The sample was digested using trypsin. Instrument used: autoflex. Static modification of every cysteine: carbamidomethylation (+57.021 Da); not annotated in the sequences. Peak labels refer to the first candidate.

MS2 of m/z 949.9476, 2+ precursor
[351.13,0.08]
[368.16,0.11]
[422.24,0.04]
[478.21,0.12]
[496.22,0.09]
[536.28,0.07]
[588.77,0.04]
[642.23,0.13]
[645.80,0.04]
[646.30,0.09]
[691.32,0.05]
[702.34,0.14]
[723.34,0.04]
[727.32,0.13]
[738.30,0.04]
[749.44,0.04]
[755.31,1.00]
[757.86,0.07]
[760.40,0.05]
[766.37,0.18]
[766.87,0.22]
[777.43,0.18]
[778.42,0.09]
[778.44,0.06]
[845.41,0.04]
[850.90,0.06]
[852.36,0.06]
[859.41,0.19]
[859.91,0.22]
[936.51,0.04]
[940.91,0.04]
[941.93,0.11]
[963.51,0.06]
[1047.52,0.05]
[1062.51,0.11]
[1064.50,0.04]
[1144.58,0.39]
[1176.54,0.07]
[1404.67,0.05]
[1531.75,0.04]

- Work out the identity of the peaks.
  y(2)	368.16
y(3)	496.22
y(5)	723.34
y(8)	1047.52
y(9)	1144.58
b(5)	642.23
b(6)	755.31
b(7)	852.36
b(9)	1062.51
b(10)	1176.54
b(10)(2+)	588.77
b(11)(2+)	645.80
b(12)(2+)	702.34
b(13)	1531.75
b(13)(2+)	766.37
b(14)(2+)	859.41
y(3)-H2O	478.21
b(6)-CH4SO	691.32
b(6)-NH3	738.30
b(13)-NH3(2+)	757.86
b(14)-NH3(2+)	850.90
a(6)	727.32
int. NIPP	422.24
int. PPLNN	536.28
b(13)(2+) 13C	766.87
b(14)(2+) 13C	859.91

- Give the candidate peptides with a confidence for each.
  * M[Oxidation]DHQNIPPLNNLQWY: 98%

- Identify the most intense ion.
  Identity of m/z 755.31: b(6) - the first 6 residues (MDHQNI), charge 1+.

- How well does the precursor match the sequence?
  The theoretical m/z is 949.9463, which gives an error of +1.3 ppm.